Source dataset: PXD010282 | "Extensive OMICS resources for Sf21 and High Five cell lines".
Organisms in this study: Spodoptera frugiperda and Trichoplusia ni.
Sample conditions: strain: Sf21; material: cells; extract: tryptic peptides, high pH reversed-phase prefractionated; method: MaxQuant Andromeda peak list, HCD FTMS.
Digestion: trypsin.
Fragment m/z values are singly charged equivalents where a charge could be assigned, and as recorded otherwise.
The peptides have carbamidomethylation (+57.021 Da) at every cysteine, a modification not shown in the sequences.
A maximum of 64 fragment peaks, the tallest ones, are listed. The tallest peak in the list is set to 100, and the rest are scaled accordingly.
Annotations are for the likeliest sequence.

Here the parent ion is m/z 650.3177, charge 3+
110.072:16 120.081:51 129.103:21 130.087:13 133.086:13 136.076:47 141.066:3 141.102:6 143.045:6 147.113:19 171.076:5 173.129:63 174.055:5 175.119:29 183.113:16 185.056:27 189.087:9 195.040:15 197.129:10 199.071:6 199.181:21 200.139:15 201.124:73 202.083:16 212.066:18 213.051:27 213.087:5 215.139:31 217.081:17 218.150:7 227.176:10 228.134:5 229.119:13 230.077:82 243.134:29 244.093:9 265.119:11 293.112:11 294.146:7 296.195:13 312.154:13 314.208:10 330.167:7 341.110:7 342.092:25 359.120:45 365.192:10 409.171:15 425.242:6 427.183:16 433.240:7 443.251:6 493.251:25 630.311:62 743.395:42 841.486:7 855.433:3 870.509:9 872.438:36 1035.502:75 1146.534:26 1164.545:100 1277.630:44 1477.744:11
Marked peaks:
175.12	y1
365.19	y2
493.25	y3
630.31	y4
743.40	y5
872.44	y6
1035.50	y7
1164.55	y8
1277.63	y9
1477.74	y11
230.08	b2
359.12	b3
1146.53	y8-H2O
212.07	b2-H2O
213.05	b2-NH3
341.11	b3-H2O
342.09	b3-NH3
202.08	a2
173.13	int. IS-CO
183.11	int. IS-H2O
199.18	int. LI-CO
201.12	int. IS
215.14	int. EI-CO
227.18	int. LI
243.13	int. EI
244.09	int. NE
265.12	int. EY-CO
293.11	int. EY
296.20	int. ISL-H2O
312.15	int. EIS-H2O
314.21	int. ISL
330.17	int. EIS
443.25	int. EISL
110.07	H immonium
136.08	Y immonium
Best candidate: DNEISLIEYELHQW(kyn)R
Assignment confidence: 90%
PTMs: oxidation to kynurenine on W14 | Chemical formula: C86H129N23O29 | Protein's organism: Spodoptera frugiperda | Order taken from the database: D1-N2, S5-L6